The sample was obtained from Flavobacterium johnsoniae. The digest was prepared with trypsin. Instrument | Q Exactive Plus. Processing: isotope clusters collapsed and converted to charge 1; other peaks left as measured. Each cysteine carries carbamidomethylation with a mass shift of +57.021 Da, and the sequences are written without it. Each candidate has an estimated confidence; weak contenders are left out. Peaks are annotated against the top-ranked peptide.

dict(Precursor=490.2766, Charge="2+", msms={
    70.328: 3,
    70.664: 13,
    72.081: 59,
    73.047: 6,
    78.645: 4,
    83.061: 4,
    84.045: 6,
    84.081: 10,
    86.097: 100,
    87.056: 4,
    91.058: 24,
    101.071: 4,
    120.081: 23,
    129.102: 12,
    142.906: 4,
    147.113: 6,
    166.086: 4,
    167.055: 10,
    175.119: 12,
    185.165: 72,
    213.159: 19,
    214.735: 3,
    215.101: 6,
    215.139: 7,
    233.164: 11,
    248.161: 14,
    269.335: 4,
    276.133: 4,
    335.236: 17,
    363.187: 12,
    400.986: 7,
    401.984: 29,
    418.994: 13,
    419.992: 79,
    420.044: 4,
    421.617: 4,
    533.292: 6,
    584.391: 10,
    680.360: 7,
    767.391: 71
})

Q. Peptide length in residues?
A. Length: 9 residues.

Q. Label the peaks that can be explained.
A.
72.081  imm(V)
84.081  imm(K-NH3)
86.097  imm(L/I)
120.081  imm(F)
129.102  y1-H2O
147.113  y1
185.165  a2
213.159  b2
248.161  y2
363.187  y3
533.292  y5
680.360  y6
767.391  y7

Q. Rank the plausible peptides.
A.
1) VISFGIDTK 99%

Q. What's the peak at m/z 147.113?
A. The annotation at m/z 147.113 is y1, which stands for the last residue (K), charge 1+.